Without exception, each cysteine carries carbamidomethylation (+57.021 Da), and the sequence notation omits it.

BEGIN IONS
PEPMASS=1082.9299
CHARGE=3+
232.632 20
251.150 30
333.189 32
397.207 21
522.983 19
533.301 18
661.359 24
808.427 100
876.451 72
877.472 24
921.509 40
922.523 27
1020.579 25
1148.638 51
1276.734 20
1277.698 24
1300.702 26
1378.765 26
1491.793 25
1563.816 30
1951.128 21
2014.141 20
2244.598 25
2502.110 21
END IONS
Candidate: LHPIADTQPTLISIALANTQQVIFQTVTGR
Certainty: highly likely, 90%
Competing matches: -
PTMs: none
Elemental formula: C145H240N40O44
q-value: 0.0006
Peak assignments: y(7) (808.427), b(8) (876.451), y(10) (1148.638), y(8) (921.509), y(3) (333.189), b(2) (251.150), y(9) (1020.579), y(13) (1491.793), y(6) (661.359), PIAD internal (397.207), y(5) (533.301)

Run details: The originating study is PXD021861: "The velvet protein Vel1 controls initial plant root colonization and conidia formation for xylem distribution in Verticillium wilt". Taxonomy: Verticillium dahliae JR2. The sample: strain: JR2; material: mycelium; medium: potato dextrose medium; time: 72 h growth; extract: GFP-Trap affinity pull-down. Proteins were subjected to digestion with trypsin. Measurements were performed with Q Exactive HF as the instrument. Charge deconvolution was applied to those fragments whose charge was readable.